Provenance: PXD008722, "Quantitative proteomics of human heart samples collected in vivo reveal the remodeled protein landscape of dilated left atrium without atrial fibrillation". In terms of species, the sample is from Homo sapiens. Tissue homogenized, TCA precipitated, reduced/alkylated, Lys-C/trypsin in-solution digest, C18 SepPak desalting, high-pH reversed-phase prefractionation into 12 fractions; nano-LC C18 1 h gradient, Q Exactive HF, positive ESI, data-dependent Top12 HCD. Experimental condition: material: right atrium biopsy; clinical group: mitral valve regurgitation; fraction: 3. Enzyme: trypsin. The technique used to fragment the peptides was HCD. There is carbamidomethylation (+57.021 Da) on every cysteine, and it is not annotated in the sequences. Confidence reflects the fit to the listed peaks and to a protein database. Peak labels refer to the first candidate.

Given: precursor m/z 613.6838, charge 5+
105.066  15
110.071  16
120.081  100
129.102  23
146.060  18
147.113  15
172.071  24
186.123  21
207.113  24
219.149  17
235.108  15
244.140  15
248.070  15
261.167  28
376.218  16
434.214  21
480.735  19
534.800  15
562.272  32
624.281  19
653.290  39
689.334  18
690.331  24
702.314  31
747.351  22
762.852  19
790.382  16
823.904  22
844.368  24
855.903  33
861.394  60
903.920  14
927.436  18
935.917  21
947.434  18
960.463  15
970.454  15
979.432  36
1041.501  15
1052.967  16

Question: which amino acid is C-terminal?
K, lysine.

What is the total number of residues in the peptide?
Peptide length = 25 residues.

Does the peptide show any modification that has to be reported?
Yes. Mods: oxidation to kynurenine on W3 and oxidation on M14.

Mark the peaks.
147.113 → y1
376.218 → y3
790.382 → y6
927.436 → y7
689.334 → y11^2+
762.852 → y12^2+
855.903 → y14^2+
935.917 → y15^2+
624.281 → y15^3+
979.432 → y16^2+
653.290 → y16^3+
1052.967 → y17^2+
702.314 → y17^3+
244.140 → b2
434.214 → b3
562.272 → b4
690.331 → b5
747.351 → b6
861.394 → b7
960.463 → b8
480.735 → b8^2+
844.368 → b14^2+
129.102 → y1-H2O
823.904 → y14-CH4SO^2+
903.920 → y15-CH4SO^2+
947.434 → y16-CH4SO^2+
172.071 → internal GN
207.113 → internal FS-CO
235.108 → internal FS
248.070 → internal SC
110.071 → immonium H
120.081 → immonium F

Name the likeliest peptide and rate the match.
SRW[Trp->Kynurenin]QQGNVFSCSVM[Oxidation]HEALHNHYTQK
Conf.: good

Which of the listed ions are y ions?
y1, y3, y6, y7, y11, y12, y14, y15, y16 and y17.

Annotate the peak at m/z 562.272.
The ion b4 accounts for m/z 562.272: the first 4 residues (SRWQ), charge 1+.